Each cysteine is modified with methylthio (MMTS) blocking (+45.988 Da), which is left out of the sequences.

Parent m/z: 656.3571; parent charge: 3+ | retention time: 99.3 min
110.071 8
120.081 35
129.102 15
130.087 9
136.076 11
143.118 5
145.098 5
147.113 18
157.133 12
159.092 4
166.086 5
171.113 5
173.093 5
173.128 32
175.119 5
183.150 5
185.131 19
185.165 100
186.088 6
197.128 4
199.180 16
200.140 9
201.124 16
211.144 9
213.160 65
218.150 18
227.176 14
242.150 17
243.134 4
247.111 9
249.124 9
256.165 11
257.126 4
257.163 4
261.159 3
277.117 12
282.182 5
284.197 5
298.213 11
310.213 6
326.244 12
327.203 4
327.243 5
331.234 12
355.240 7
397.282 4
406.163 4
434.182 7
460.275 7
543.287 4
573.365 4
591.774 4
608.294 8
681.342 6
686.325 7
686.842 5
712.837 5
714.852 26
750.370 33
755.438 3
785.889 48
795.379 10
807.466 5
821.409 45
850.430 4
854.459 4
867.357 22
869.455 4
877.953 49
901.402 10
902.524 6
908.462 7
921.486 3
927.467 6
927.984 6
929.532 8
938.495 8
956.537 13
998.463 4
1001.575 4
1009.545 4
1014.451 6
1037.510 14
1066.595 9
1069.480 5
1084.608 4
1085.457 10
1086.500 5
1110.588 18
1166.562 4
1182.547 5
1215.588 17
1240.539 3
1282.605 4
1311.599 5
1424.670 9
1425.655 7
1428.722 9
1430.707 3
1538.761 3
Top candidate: IVLAAAGGVCHNELLELAK
Confidence: very strong, 99%
Chemical formula: C86H147N23O25S2 | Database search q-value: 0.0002 | Protein: Mitochondrial-processing peptidase subunit beta (Pmpcb, Q03346) | Position in protein: 239-257 | Taxon: Rattus norvegicus | Residues whose order the peaks leave open: I1-V2, G7-V9, N12-L14
Fragment matches:
110.071,H immonium
129.102,y1-H2O
130.087,y1-NH3
147.113,y1
185.165,a2
186.088,internal-AGG
199.180,internal-LL-CO
200.140,y2-H2O
201.124,y2-NH3
213.160,b2
218.150,y2
227.176,internal-LL
243.134,internal-EL
256.165,internal-LAA
257.126,internal-AAGG
284.197,internal-VLA
326.244,b3
327.203,internal-LAAA
331.234,y3
397.282,b4
460.275,y4
573.365,y5
608.294,y10^2+
714.852,y13^2+
750.370,y14^2+
785.889,y15^2+
821.409,y16^2+
877.953,y17^2+
929.532,y8
1066.595,y9
1215.588,y10
Probable second peptide in the scan: FEELNMDLFR, charge 2, m/z 657.32; its peaks: y1 175.119, b2 277.117, b3 406.163, y5 681.342, y6 795.379, y7 908.462, y8 1037.510

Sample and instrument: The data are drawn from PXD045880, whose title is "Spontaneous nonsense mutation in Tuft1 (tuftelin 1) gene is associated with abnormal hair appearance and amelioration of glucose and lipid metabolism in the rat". The sample originates from Rattus norvegicus. The study asks how a spontaneous nonsense mutation in the Tuft1 gene, found in the BXH6 recombinant inbred rat strain, affects glucose and lipid metabolism. Liver proteomes of four wild-type and four Tuft1 mutant BXH6 rats were compared by label-free DDA proteomics. Sample details: strain: BXH6 recombinant inbred; material: liver; genotype: wild type. The digesting enzyme was trypsin. Instrument: Orbitrap Exploris 480, HCD.